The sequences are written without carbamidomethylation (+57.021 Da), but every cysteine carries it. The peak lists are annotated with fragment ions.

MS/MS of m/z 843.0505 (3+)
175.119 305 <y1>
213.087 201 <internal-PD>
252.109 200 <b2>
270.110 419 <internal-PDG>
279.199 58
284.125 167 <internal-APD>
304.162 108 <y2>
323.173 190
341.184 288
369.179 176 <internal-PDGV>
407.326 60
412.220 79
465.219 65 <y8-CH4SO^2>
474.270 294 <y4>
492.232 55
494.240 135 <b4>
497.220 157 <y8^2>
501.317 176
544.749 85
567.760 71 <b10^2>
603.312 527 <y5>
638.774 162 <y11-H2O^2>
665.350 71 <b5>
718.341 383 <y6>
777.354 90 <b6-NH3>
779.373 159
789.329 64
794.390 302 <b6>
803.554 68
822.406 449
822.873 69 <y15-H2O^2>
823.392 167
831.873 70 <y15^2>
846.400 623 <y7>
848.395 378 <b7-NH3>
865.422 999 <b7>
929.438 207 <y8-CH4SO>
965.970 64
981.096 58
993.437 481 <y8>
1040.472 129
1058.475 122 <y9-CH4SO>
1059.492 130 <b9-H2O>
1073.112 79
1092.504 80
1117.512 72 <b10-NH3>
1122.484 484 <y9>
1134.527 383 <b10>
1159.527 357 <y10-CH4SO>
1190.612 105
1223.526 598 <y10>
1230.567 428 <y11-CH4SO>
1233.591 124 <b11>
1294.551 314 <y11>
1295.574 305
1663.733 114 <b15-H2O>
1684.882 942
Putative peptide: HNLEK(+43.01)EAPDGVATEM(+15.99)QDEGLER (0.90)
Intensity explained: 73%; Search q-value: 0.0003; From protein: Exoribonuclease 2 (rnb, A0A7H8UG99); Neutral mass: 2526.130 Da; Stretches of unproven order: H1-N2, L3-E4, P8-G10, G19-L20

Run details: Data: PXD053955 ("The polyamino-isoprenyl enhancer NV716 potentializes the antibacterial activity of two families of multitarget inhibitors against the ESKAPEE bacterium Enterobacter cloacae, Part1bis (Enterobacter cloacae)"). Source species: Enterobacter cloacae. The sample: strain: ATCC 23355; material: cell lysate; extract: streptavidin enrichment of click-labelled proteins. For digestion, trypsin was used. Mass spectrometer used: Q Exactive Plus. Fragment peaks have been charge-reduced to 1+ wherever their charge could be determined.